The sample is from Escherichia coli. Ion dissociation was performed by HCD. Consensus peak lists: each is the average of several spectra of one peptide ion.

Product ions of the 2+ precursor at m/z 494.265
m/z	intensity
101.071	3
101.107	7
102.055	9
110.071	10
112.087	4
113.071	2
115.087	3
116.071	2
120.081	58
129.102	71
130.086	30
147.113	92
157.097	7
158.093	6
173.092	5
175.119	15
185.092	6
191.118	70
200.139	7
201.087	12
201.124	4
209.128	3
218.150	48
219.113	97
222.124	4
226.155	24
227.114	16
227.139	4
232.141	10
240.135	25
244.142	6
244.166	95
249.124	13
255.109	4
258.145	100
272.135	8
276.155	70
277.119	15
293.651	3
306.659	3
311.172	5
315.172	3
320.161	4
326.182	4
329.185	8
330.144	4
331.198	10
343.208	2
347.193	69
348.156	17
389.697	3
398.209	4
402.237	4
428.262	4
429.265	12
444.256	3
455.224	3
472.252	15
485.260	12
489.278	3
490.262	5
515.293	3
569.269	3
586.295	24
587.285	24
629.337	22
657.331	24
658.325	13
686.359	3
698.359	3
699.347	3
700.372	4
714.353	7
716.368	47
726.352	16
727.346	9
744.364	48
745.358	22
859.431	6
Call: SRVENASPK, 0.99
PTMs: none; Monoisotopic mass: 986.5145 Da; Intensity explained: 45%; Cleavages seen: 7 of 8; Protein: Integration host factor subunit alpha (ihfA, P0A6X7); Protein's organism: Escherichia coli
Fragment matches: y2 244.166 | y1 147.113 | y1-18 129.102 | b7 744.364 | a7 716.368 | y1-17 130.086 | b5 586.295 | b6 657.331 | y2-18 226.155 | a6 629.337 | b7 M+1 745.358 | b7-18 726.352 | b2-17 227.114 | b4 472.252 | b6 M+1 658.325 | precursor-18^2 485.260 | y3 331.198 | b7-18 M+1 727.346 | immonium E 102.055 | immonium K 101.107 | b2 244.142 | b6-18^2 320.161 | y4 402.237 | b3-17 326.182 | immonium R-17 112.087 | y2-17 227.139 | a4 444.256 | b5^2 293.651 | b4-17 455.224 | b5-17 569.269 | b3 343.208